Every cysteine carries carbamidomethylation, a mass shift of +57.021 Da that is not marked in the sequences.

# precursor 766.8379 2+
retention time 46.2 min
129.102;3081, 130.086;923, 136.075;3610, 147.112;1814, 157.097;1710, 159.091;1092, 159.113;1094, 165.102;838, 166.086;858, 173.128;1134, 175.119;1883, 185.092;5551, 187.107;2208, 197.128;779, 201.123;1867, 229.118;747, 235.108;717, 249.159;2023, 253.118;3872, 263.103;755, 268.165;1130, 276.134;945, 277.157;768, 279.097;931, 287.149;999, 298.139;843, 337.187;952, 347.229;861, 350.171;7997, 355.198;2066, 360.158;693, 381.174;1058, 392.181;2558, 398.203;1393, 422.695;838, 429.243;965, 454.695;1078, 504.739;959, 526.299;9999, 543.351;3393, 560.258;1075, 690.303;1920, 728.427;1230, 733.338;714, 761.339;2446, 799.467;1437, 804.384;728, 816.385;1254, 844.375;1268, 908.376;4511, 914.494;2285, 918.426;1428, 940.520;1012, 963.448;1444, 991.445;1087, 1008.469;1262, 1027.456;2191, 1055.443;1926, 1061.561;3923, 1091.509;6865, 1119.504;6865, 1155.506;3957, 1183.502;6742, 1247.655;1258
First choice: FRCPEAM[Oxidation]FQPSF (confident, 99%)
Precursor mass error: +1.6 ppm; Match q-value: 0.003
Peaks accounted for: 166.09 = y1; 253.12 = y2; 350.17 = y3; 690.30 = b5; 761.34 = b6; 381.17 = b6²⁺; 908.38 = b7; 454.70 = b7²⁺; 1055.44 = b8; 1183.50 = b9; 235.11 = y2-H2O; 287.15 = b2-NH3; 844.38 = b7-CH4SO; 991.45 = b8-CH4SO; 1119.50 = b9-CH4SO; 1155.51 = a9; 298.14 = internal-PEA

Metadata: Sample details: organism: Dichocoenia stokesii; material: coral nubbin (tissue with skeleton). Proteins were digested with trypsin. Data acquired on Orbitrap Fusion Lumos.